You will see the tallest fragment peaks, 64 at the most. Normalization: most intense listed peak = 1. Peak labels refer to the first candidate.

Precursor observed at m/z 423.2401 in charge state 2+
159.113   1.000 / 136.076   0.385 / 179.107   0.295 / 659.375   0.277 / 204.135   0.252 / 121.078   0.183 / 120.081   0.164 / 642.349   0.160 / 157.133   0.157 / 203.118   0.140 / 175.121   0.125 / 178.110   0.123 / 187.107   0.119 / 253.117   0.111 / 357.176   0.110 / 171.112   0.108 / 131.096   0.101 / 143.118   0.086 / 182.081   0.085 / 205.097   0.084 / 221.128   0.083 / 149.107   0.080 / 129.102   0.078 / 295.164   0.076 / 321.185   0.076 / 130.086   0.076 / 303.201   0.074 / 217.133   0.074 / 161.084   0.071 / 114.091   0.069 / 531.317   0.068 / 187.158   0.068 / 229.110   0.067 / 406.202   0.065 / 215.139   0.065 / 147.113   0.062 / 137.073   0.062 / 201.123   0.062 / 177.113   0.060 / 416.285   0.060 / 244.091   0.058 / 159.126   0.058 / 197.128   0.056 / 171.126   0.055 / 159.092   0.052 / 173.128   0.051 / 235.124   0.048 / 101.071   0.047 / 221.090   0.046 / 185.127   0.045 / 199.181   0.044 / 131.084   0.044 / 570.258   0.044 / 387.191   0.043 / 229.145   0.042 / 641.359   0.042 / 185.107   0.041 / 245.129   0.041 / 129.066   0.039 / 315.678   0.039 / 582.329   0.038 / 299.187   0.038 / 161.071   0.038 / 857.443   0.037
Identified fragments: {"imm Q": 101.071, "y1-H2O": 129.102, "y1-NH3": 130.086, "y1": 147.113, "a2": 159.113, "b2": 187.107, "y2": 204.135, "y3": 303.201, "y6-H2O++": 321.185, "internal-QDL": 357.176, "y4": 416.285, "y5": 531.317, "y6-H2O": 641.359, "b6": 642.349, "y6": 659.375}
First choice: SVQDLVGK
Confidence: 99%
Modified residues: none; Molecular formula: C36H64N10O13; Theoretical neutral mass: 844.4654 Da; Intensity explained: 38%; Bonds covered: 6 of 7; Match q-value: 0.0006; Protein match: Carbamoyl phosphate synthase small chain, chloroplastic (LOC112285193, A0A2K1KB00); Organism: Physcomitrium patens; Residues the ladder does not order: S1-V2

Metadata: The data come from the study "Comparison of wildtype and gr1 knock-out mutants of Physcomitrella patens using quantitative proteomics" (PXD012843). Taxon: Physcomitrium patens. The sample: material: protonema; treatment: low light; mixed genotypes: wild type background (plastid roGFP2 sensor line) and gr1 knockout. The digest was prepared with trypsin. Fragmentation by HCD; spectra measured on Q Exactive.